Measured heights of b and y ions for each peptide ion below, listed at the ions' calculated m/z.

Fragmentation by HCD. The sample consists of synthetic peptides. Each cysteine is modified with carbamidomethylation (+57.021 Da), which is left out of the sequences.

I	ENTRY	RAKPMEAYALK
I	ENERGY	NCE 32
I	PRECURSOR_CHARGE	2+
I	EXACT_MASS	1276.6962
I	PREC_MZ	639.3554
Peak m/z  rel_int  Annotation
1131.60  55.9  b10
1050.57  4.8  y9
1018.51  90.4  b9
947.48  35.4  b8
922.47  15.9  y8
784.41  29.2  b7
713.38  32.6  b6
584.33  7.0  b5
566.30  27.8  b10++
565.33  18.8  y5
525.79  4.8  y9++
509.76  64.9  b9++
494.30  18.2  y4
474.24  35.4  b8++
392.71  28.8  b7++
356.24  15.2  b3
331.23  39.0  y3
260.20  69.2  y2
228.15  9.3  b2
147.11  100.0  y1

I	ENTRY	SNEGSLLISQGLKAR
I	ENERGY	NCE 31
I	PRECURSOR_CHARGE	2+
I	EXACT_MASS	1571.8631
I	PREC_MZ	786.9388
Peak m/z  rel_int  Annotation
1371.80  7.9  y13
1242.75  23.2  y12
1185.73  13.2  y11
1098.70  31.1  y10
985.62  70.0  y9
872.53  90.8  y8
814.43  1.9  b8
759.45  100.0  y7
743.42  5.3  y14++
701.35  8.4  b7
686.40  13.1  y13++
672.42  15.3  y6
621.88  10.7  y12++
593.37  4.4  y11++
588.26  9.1  b6
549.85  5.2  y10++
544.36  17.5  y5
493.31  3.8  y9++
487.34  3.7  y4
475.18  7.0  b5
436.77  2.0  y8++
388.15  4.0  b4
374.25  9.6  y3
331.12  7.3  b3
246.16  10.1  y2
202.08  20.0  b2
175.12  6.8  y1

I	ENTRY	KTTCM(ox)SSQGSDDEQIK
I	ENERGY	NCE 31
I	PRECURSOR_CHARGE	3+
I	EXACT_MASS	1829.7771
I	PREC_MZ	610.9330
Peak m/z  rel_int  Annotation
1019.46  17.6  y9
891.41  100.0  y8
834.38  33.3  y7
812.33  19.5  b7
747.35  39.1  y6
725.30  16.5  b6
632.33  26.0  y5
517.30  17.1  y4
510.24  10.7  y9++
491.23  11.4  b4
230.15  14.6  b2
147.11  22.7  y1

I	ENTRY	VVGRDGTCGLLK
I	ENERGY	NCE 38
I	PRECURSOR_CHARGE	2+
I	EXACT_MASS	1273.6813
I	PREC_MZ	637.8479
Peak m/z  rel_int  Annotation
1175.62  4.5  y11
1128.58  12.0  b11
1076.55  12.5  y10
1015.50  54.8  b10
902.41  100.0  b9
845.39  5.5  b8
748.40  2.7  y7
685.36  6.5  b7
590.33  2.7  y5
588.31  3.0  y11++
584.32  2.9  b6
527.29  7.6  b5
510.27  1.7  y9++
451.71  3.1  b9++
430.30  3.9  y4
423.20  2.0  b8++
412.27  4.3  b4
373.28  1.7  y3
260.20  30.6  y2
199.14  7.8  b2
147.11  51.9  y1

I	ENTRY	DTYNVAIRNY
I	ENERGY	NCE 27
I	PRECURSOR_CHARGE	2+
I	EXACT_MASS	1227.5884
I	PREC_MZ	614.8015
Peak m/z  rel_int  Annotation
1047.52  3.9  b9
1012.52  18.3  y8
933.48  14.0  b8
849.46  45.1  y7
777.38  2.1  b7
735.41  32.9  y6
664.29  4.9  b6
636.35  100.0  y5
593.26  15.6  b5
565.31  27.8  y4
506.76  2.7  y8++
494.19  16.7  b4
467.24  3.9  b8++
452.23  30.4  y3
380.15  3.4  b3
296.12  5.0  y2
217.08  12.5  b2
182.08  8.2  y1

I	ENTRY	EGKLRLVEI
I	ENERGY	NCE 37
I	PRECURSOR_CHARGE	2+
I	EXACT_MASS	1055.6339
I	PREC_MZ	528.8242
Peak m/z  rel_int  Annotation
927.60  25.1  y8
925.55  43.9  b8
870.58  14.1  y7
796.50  54.8  b7
742.48  100.0  y6
697.44  29.2  b6
629.40  53.4  y5
584.35  17.5  b5
464.30  7.3  y8++
463.28  21.2  b8++
398.76  12.0  b7++
349.22  6.5  b6++
261.14  7.8  y2
187.07  5.2  b2
132.10  74.4  y1